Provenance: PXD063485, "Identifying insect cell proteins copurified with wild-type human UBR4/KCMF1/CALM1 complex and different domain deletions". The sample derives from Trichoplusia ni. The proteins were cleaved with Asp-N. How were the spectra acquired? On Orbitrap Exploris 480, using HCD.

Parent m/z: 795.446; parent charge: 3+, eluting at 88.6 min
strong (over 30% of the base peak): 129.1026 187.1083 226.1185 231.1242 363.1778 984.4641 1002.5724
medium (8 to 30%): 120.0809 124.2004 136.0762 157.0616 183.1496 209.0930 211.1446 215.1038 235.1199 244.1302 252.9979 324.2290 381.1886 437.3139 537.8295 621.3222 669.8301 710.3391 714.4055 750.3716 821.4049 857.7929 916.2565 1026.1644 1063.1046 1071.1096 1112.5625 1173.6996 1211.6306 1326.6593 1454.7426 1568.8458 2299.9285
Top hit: DKHPIIILKDVKYAELRAMM - very high
Formula: C108H182N28O28S2 | Bonds covered: 10 of 19 | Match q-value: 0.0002 | Protein match: Longitudinals lacking protein-like isoform X1 (LOC113498135, A0A7E5VZW9) | Taxon: Trichoplusia ni | Neutral mass: 2383.316 Da | Residues the ladder does not order: D1-K2, P4-L8, L16-M20
Peaks accounted for: 136.0762 [immonium Y]; 183.1496 [internal PI-CO]; 187.1083 [internal DV-CO]; 211.1446 [internal PI]; 215.1038 [internal DV]; 226.1185 [b2-H2O]; 235.1199 [internal HP]; 244.1302 [b2]; 324.2290 [internal PII]; 363.1778 [b3-H2O]; 381.1886 [b3]; 437.3139 [internal PIII]; 621.3222 [y5]; 714.4055 [y18(3+)]; 750.3716 [y6]; 821.4049 [y7]; 984.4641 [y8]; 1002.5724 [y17(2+)]; 1071.1096 [y18(2+)]; 1112.5625 [y9]; 1173.6996 [b10]; 1211.6306 [y10]; 1326.6593 [y11]; 1454.7426 [y12]